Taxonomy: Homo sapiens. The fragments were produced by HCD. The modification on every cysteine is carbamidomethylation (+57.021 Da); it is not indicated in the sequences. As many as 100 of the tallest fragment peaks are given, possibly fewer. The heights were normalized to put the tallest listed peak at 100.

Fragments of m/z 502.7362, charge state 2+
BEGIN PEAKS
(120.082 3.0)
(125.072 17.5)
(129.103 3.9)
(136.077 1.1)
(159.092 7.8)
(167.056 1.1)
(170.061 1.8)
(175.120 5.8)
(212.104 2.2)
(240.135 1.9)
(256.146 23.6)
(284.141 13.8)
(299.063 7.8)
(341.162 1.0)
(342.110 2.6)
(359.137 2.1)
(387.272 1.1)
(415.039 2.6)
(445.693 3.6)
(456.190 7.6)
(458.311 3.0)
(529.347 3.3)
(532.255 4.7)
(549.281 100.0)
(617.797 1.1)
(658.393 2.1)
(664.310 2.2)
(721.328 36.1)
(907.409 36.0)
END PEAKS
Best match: PWGDPNYR
Est. probability: 0.99
Calculated monoisotopic mass: 1003.4512 Da
Species: Homo sapiens
Neutral mass: 1003.458 Da
Fragment assignments: y4 (549.28), y6 (721.33), y7 (907.41), a2 (256.15), b2 (284.14), immonium W (159.09), b4 (456.19), y1 (175.12), y4-NH3 (532.26), y7-NH3 2+ (445.69), PN internal (212.10), y5 (664.31), WGD internal (359.14), immonium Y (136.08), b3 (341.16)